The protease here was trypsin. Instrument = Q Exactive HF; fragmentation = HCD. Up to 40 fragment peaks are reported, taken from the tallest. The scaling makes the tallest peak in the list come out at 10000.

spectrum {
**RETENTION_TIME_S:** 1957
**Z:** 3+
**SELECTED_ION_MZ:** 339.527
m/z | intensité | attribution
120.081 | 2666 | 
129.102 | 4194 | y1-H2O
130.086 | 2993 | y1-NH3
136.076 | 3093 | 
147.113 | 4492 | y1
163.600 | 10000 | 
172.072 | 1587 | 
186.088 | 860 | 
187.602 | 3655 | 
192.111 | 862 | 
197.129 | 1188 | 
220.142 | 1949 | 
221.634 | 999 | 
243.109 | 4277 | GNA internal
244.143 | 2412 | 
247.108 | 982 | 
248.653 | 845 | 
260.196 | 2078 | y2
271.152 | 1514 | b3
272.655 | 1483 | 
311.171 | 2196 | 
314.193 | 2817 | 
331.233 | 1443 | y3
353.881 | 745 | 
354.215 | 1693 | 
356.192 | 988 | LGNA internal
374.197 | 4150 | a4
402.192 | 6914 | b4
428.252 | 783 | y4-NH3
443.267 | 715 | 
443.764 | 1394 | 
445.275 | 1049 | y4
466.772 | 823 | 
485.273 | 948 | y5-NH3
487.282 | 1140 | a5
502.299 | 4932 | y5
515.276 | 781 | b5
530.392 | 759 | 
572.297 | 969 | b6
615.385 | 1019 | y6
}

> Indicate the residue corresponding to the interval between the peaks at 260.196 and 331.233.
The observed gap, 71.037, agrees with the residue mass of alanine (A), 71.037.

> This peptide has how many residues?
It contains 10 residues.

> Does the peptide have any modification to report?
No, none.

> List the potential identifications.
GRGMLGNAIK (high)

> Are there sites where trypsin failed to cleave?
Yes; the enzyme missed 1, after R2.